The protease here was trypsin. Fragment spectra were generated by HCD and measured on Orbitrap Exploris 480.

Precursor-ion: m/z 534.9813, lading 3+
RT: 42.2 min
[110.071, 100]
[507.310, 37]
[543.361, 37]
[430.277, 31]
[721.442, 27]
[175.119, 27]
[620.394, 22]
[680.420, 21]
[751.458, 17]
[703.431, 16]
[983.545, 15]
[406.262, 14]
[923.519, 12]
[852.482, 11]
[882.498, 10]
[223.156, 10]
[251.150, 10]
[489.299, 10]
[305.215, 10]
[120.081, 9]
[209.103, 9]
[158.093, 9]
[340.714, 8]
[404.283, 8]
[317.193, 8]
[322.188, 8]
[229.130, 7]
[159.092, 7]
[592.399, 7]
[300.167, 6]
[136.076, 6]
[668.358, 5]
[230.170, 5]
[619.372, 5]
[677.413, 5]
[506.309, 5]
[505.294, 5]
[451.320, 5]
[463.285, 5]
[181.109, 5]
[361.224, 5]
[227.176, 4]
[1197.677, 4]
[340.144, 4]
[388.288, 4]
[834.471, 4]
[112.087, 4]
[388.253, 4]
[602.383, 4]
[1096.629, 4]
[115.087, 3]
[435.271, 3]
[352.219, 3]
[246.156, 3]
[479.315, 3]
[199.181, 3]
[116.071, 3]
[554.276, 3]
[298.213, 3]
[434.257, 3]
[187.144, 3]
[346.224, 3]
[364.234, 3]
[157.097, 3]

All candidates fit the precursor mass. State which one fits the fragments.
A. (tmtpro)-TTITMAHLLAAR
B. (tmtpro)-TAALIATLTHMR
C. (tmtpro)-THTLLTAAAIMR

Option A, (tmtpro)-TTITMAHLLAAR.

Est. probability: 0.99
Peak identities:
175.119  y1
246.156  y2
317.193  y3
430.277  y4
543.361  y5
680.420  y6
340.714  y6++
751.458  y7
882.498  y8
983.545  y9
1096.629  y10
1197.677  y11
406.262  b1
507.310  b2
620.394  b3
721.442  b4
852.482  b5
923.519  b6
158.093  y1-NH3
229.130  y2-NH3
300.167  y3-NH3
489.299  b2-H2O
602.383  b3-H2O
703.431  b4-H2O
834.471  b5-H2O
479.315  a2
592.399  a3
181.109  internal AH-CO
199.181  internal LL-CO
209.103  internal AH
223.156  internal HL-CO
227.176  internal LL
251.150  internal HL
298.213  internal LLA
322.188  internal AHL
340.144  internal MAH
364.234  internal HLL
435.271  internal AHLL
110.071  imm H
112.087  imm R-NH3
305.215  cleaved tag